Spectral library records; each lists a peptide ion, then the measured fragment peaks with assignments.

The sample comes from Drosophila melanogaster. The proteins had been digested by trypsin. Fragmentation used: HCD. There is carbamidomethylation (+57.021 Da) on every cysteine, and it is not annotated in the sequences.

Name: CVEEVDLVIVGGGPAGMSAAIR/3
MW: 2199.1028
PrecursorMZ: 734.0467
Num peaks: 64
101.072 10
110.072 12
120.081 18
129.103 23
133.061 13
136.076 29
147.113 12
159.092 10
162.092 28
169.098 11 internal-PA
175.120 45 y1+
209.140 18
211.145 10
213.161 10 internal-LV
215.140 9
226.119 10 internal-GPA
232.112 15 a2+
237.135 11
244.094 20
260.107 9 b2+
288.204 15 y2+
301.189 11
303.387 35
303.410 47
325.156 73
353.150 34
389.150 14 b3+
437.235 11 y9++
463.257 12
517.314 14 y5+
518.195 12 b4+
574.297 11
604.830 19
631.242 11
648.353 13 y6+
673.133 14
673.200 11
687.382 11
695.348 14
703.858 26
705.375 47 y7+
716.366 11
716.859 9
724.869 64
732.289 21 b6+
746.309 9
776.411 12 y8+
827.363 12 b7-H2O+
834.447 14
835.455 17
845.375 47 b7+
873.465 43 y9+
930.490 14 y10+
938.391 9
944.443 47 b8+
949.476 17
950.480 19
987.509 37 y11+
1003.632 9
1044.529 100 y12+
1112.541 15
1113.547 53
1143.599 35 y13+
1429.796 9
Est. probability: 0.99

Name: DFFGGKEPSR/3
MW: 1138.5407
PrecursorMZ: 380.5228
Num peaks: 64
101.072 2
103.055 3
110.072 4
120.082 74 immonium F
127.087 6
129.103 38
130.066 5
130.087 3
136.076 4
141.103 12
143.118 3
147.113 6
158.093 3 y1-NH3+
169.098 13
172.077 4
175.087 12
175.120 20 y1+
177.103 3 internal-FG-CO
186.125 69 internal-GK
190.087 5
197.129 7
200.140 7
205.098 5 internal-FG
210.117 13
214.120 7
215.140 2
217.098 6
233.130 3
235.109 72 a2+
243.146 5 internal-GGK
245.093 2 b2-H2O+
246.182 2
261.125 4
262.152 3 y2+
263.103 6 b2+
267.150 3
271.178 2
274.664 14
288.204 5
303.400 5
305.130 2
308.676 3 y5++
337.186 5 y6++
341.195 3 y3-H2O+
342.179 3 y3-NH3+
354.179 4
359.205 46 y3+
365.697 17 y7++
372.189 8 internal-GGKE
439.232 18 y8++
451.268 12
468.295 5
470.238 5 y4-H2O+
488.249 26 y4+
501.248 2
517.338 4
519.259 5
531.294 6
532.294 7
548.322 100
616.344 3 y5+
657.374 2
673.366 10 y6+
730.388 18 y7+
Est. probability: 0.99